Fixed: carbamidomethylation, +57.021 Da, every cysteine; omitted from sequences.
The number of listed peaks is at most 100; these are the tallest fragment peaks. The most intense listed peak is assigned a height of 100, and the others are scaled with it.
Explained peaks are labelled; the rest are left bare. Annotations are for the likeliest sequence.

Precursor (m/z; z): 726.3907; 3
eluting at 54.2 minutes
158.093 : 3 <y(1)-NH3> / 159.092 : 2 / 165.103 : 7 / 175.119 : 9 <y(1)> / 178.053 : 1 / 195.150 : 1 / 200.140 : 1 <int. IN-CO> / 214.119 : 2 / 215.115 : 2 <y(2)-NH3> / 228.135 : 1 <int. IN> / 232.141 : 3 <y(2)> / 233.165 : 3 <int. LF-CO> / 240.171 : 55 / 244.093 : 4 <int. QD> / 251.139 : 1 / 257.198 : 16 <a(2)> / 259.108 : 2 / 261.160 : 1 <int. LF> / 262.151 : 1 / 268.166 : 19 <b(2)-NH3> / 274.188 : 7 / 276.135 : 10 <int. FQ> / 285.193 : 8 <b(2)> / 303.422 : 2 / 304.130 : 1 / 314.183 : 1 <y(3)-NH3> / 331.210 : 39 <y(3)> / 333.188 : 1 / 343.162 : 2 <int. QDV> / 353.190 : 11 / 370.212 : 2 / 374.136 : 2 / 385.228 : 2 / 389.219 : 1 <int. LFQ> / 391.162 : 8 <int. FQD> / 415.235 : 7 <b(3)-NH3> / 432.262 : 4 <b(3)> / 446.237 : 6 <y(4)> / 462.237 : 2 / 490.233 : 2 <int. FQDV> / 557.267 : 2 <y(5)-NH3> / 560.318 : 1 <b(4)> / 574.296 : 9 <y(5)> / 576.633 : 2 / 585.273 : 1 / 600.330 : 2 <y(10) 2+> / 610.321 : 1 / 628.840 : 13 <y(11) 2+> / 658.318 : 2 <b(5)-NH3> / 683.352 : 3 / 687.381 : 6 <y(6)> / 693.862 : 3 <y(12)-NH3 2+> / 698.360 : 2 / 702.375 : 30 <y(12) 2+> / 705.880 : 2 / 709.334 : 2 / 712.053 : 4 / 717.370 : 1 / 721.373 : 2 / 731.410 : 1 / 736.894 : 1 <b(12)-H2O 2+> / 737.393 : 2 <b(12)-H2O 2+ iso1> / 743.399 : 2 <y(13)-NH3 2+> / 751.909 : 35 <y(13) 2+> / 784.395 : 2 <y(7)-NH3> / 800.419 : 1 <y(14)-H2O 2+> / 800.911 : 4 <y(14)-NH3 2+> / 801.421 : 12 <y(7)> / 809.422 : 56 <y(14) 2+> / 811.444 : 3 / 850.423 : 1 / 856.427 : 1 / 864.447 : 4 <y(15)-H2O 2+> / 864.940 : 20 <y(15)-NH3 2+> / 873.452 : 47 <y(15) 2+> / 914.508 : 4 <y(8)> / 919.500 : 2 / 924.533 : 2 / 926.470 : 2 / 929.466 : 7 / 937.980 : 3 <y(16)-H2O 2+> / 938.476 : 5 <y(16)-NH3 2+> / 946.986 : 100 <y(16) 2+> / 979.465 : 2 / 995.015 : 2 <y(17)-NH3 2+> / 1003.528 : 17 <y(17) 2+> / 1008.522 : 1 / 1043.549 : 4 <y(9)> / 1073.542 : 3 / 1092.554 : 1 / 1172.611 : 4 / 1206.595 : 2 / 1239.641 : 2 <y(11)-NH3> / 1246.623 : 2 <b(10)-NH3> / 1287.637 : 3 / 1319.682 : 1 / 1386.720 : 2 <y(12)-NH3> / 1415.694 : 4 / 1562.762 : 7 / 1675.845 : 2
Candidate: K[Carbamyl]LFQDVFGREINIQDVGR
Posterior probability: 0.80
Alternatives: [Carbamyl]-KLFQDVFGREINIQDVGR 0.05
From protein: Methylamine utilization protein MauG (ccpA, A0A0S4KVN1)
Organism: Candidatus Nitrospira

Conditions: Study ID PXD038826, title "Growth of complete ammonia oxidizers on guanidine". Source species: Candidatus Nitrospira inopinata. Protein digestion was performed with trypsin. MS instrument: Q Exactive HF | fragmentation: HCD.